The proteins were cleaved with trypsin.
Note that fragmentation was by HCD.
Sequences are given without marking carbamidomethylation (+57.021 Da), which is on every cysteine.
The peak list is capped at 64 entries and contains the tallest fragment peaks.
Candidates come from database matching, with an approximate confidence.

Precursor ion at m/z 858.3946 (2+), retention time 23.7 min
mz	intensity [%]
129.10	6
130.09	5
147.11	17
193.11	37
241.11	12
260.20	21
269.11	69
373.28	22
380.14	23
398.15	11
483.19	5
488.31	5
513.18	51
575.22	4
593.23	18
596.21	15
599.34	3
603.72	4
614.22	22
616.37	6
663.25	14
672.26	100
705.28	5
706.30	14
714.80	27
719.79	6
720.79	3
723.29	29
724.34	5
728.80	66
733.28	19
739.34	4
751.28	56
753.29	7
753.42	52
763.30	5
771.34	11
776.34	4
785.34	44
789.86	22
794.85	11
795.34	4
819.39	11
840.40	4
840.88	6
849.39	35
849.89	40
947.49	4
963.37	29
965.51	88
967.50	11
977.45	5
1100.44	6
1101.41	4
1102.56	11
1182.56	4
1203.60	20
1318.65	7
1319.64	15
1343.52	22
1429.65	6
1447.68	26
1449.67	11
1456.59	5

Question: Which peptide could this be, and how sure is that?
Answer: HMEDTHPDHQDILK 99%

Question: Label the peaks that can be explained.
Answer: 672.26 [b11++] | 965.51 [y8] | 269.11 [b2] | 728.80 [b12++] | 751.28 [b6] | 753.42 [y6] | 513.18 [b4] | 785.34 [b13++] | 849.89 [precursor-NH3++] | 849.39 [precursor-H2O++] | 963.37 [b8] | 723.29 [a6] | 1447.68 [y12] | 380.14 [b3-H2O] | 614.22 [b5] | 373.28 [y3] | 789.86 [y13++] | 1343.52 [b11] | 260.20 [y2] | 733.28 [b6-H2O] | 593.23 [internal PDHQD] | 147.11 [y1] | 596.21 [b5-H2O] | 663.25 [b11-H2O++] | 241.11 [a2] | 1102.56 [y9] | 398.15 [b3] | 129.10 [y1-H2O] | 616.37 [y5] | 719.79 [b12-H2O++] | 1456.59 [b12] | 488.31 [y4] | 724.34 [y12++] | 130.09 [y1-NH3] | 483.19 [internal EDTH] | 776.34 [b13-H2O++] | 947.49 [y8-H2O] | 599.34 [y5-NH3]

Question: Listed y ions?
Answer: y1, y2, y3, y4, y5, y6, y8, y9, y12 and y13.

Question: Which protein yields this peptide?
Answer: Rho guanine nucleotide exchange factor 6 (ARHGEF6, Q15052), residues 393 to 406.

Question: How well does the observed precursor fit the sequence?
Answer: Theoretical m/z 858.3939; mass error +0.8 ppm.